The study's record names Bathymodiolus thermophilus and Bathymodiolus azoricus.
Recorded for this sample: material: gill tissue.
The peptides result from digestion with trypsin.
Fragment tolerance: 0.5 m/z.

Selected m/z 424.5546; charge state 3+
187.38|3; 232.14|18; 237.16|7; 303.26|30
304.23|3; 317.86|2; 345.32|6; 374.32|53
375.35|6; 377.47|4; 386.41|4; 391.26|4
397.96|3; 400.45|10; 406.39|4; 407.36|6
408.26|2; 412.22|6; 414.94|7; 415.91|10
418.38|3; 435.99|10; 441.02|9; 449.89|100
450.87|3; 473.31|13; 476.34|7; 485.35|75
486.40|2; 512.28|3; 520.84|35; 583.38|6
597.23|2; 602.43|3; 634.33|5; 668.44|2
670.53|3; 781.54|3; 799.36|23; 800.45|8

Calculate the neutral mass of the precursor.
1270.642 Da [(m/z − 1.00728) × 3].

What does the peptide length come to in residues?
The peptide has 12 residues.

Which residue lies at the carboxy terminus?
The residue is arginine (R).

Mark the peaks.
y2 +GR = 232.14, y3 +A = 303.26, y4 +A = 374.32, y5 +V = 473.31, y5(2+) = 237.16, y6 +E = 602.43, y7(2+) +S = 345.32, b5 = 583.38, b6 +S = 670.53, b7 +E = 799.36, b7(2+) = 400.45, b8(2+) +V = 449.89, b9(2+) +A = 485.35, b10(2+) +A = 520.84, b8-H2O(2+) = 441.02, y4 iso1 = 375.35, b7 iso1 = 800.45

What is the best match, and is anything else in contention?
NHAFISEVAAGR
P(correct): 99%

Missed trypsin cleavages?
No, none.